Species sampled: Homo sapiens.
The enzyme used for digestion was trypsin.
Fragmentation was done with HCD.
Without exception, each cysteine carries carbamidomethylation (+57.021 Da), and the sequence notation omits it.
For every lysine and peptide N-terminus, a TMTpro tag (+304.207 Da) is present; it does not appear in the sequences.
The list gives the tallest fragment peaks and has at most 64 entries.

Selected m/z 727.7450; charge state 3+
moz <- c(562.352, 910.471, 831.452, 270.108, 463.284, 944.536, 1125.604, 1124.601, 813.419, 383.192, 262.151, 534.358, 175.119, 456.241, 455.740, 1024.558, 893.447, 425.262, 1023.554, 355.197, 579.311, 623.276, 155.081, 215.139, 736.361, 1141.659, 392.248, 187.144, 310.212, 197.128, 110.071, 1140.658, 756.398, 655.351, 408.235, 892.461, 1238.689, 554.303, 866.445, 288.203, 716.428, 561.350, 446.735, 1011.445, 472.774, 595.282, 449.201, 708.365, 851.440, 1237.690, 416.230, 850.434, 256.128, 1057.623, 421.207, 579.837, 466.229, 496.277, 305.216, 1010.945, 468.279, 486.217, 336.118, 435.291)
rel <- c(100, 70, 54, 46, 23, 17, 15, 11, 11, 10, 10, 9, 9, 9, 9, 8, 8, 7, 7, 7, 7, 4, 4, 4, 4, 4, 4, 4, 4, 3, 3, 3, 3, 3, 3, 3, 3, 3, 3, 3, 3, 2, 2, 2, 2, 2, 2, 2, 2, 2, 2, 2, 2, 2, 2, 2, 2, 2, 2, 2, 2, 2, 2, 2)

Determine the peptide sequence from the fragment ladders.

The uncharged mass of the precursor at m/z 727.7450 (3+) is 2180.213 Da.

The y ions, taken from the C-terminus, build up from water plus a proton (19.018):
y1 175.119: +156.101 = R
y2 288.203: +113.084 = L/I
y3 425.262: +137.059 = H
y4 554.303: +129.041 = E
y5 655.351: +101.048 = T
y6 756.398: +101.047 = T
y7 813.419: +57.021 = G
y8 910.471: +97.052 = P
y9 1023.554: +113.083 = L/I
y10 1124.601: +101.047 = T
y11 1237.690: +113.089 = L/I
Beyond the last y ion, up to the whole peptide (MH+): 943.53 = an unresolved gap

Here is the b series, read from the N-terminus and starting from a proton (1.007):
b1 392.248: +391.241 = S with the terminal +304.21
b2 463.284: +71.036 = A
b3 562.352: +99.068 = V
b5 716.428: +154.076 = tentatively G + P, order unknown
b6 831.452: +115.024 = D
b7 944.536: +113.084 = L/I
b8 1057.623: +113.087 = L/I

Combined: SAV<gap 154.076>DLLTLPGTTEHLR. These steps give only the mass of each gap. Mass does not tell L from I, so L stands for either.

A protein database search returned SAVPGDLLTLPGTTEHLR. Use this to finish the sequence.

- PG: calculated 154.074, observed 154.076
Its calculated mass is 2180.213 Da, and the precursor gives 2180.213.

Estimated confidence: firm
Fragment matches: 562.352 b3; 910.471 y8; 831.452 b6; 270.108 int PGD; 463.284 b2; 944.536 b7; 1125.604 y10 M+1; 1124.601 y10; 813.419 y7; 383.192 int PGDL; 534.358 a3; 175.119 y1; 456.241 y8++ M+1; 455.740 y8++; 1024.558 y9 M+1; 893.447 y8-NH3; 425.262 y3; 1023.554 y9; 623.276 int PGTTEH; 155.081 int PG; 215.139 int LT; 1141.659 b9-H2O M+1; 392.248 b1; 187.144 int LT-CO; 197.128 int VP; 110.071 H immonium; 1140.658 b9-H2O; 756.398 y6; 655.351 y5; 408.235 y3-NH3; 892.461 y8-H2O; 1238.689 y11 M+1; 554.303 y4; 288.203 y2; 716.428 b5; 446.735 y8-H2O++; 1237.690 y11; 256.128 int PGT; 1057.623 b8; 496.277 int PGDLL; 305.216 intact tag; 486.217 int PGTTE; 435.291 a2